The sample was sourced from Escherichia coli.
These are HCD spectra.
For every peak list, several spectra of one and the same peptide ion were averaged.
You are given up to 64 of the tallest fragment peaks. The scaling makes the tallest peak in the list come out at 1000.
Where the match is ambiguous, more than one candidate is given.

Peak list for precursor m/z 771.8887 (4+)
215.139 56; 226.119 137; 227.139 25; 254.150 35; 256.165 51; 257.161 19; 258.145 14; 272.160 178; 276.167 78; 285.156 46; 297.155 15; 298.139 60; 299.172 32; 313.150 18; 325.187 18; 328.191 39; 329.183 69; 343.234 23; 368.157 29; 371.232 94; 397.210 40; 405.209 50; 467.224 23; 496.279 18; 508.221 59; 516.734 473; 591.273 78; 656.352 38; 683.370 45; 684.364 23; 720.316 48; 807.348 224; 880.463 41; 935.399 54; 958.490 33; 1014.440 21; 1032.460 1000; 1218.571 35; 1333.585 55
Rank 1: SALVEN[+0.9840]GIATVQAGAGVVLDSVPQSEADETR
Conf.: fairly confident
PTMs: deamidation on N6
Backbone bonds with an ion: 10 of 30
Protein match: Anthranilate synthase component 1 (trpE, P00895)
Protein positions: 470-500
Protein's organism: Escherichia coli
Order not shown by the fragments: S1-L3, E5-L19, D20-V22, A27-D28, T30-R31
Interpreted peaks: 226.119 int PQ | 254.150 b3-H2O | 256.165 int GVV | 272.160 b3 | 276.167 y2 | 285.156 int GAGV | 299.172 int VQA | 313.150 int PQS | 325.187 int VPQ | 328.191 int VLD | 329.183 int TVQ | 343.234 a4 | 371.232 b4 | 405.209 y3 | 508.221 y9-NH3^2+ | 516.734 y9^2+ | 591.273 y5 | 720.316 y6 | 807.348 y7 | 935.399 y8 | 1014.440 y9-H2O | 1032.460 y9 | 1333.585 y12